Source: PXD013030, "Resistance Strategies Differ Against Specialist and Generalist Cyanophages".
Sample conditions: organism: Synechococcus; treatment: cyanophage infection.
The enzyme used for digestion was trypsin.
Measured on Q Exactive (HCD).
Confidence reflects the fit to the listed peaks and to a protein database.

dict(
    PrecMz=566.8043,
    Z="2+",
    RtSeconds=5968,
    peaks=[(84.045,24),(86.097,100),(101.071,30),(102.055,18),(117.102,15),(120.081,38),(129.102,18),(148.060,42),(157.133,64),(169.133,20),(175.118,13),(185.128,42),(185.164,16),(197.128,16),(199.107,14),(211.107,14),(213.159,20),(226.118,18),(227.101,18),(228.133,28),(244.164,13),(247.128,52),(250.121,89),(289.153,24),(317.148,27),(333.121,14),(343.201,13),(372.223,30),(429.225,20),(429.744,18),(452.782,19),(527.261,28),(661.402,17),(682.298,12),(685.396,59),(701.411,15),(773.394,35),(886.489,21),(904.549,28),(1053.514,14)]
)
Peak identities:
* 148.06 = y1 +E
* 247.13 = y2 +V
* 701.41 = y6
* 333.12 = b4
* 773.39 = b8
* 101.07 = a2
* 84.05 = immonium E-H2O
* 86.10 = immonium L/I
* 102.06 = immonium E
Best match: GAGM[Oxidation]VGK[Carbamidomethyl]VIVE
Est. probability: 70%